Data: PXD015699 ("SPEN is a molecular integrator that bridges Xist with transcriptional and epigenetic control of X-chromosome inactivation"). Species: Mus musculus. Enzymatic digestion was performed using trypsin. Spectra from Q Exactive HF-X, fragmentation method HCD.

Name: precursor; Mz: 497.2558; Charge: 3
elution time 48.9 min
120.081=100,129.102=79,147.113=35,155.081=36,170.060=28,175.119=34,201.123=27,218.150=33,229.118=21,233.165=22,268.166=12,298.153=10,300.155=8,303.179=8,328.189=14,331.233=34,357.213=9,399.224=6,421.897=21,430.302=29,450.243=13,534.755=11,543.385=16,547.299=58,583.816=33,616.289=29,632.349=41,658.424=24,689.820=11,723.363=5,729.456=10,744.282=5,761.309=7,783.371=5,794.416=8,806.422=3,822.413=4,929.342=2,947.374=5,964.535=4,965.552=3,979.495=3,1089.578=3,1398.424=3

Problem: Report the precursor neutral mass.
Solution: M = (m/z − 1.00728) × 3 = 1488.746 Da.

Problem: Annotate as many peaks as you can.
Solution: 129.102 -> y1-H2O, 147.113 -> y1, 201.123 -> y2-NH3, 218.150 -> y2, 298.153 -> b2-NH3, 300.155 -> internal ADL, 328.189 -> internal DLV, 331.233 -> y3, 399.224 -> internal ADLV, 430.302 -> y4, 543.385 -> y5, 729.456 -> y7, 744.282 -> b6-NH3, 761.309 -> b6, 947.374 -> b8

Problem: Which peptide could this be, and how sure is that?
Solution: WKDSDEADLVLAK (prob. 99%)

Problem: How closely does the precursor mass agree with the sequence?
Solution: Using the theoretical m/z of 497.2560, one obtains an error of -0.3 ppm.

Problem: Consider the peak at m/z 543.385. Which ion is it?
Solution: The ion y5 accounts for m/z 543.385: the last 5 residues (LVLAK), charge 1+.